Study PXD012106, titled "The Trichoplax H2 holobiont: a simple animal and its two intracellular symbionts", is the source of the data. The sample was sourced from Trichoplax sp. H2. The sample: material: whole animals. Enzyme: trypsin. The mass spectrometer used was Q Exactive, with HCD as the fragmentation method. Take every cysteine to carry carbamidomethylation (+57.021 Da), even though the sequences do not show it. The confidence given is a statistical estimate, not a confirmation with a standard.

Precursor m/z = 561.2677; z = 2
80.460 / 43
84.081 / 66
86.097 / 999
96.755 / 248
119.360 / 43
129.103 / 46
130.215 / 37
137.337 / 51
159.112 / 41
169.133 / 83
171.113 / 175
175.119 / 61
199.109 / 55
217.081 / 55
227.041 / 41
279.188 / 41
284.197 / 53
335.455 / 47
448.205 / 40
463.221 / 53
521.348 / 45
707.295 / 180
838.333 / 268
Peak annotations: 86.10 = imm. L/I, 171.11 = b2, 175.12 = y1, 284.20 = b3, 463.22 = y4, 707.30 = y6, 838.33 = y7
Proposed peptide: LGIMEDSSNR
Conf.: 0.99
Modified residues: none; Monoisotopic mass: 1120.5183 Da; Mass error: +2.3 ppm; Matched intensity: 65%; Bond coverage: 5 of 9; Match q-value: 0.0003; Protein: Heat shock protein 90 (TRIADDRAFT_34310, B3SE50); Residues: 157-166; Measured neutral mass: 1120.521 Da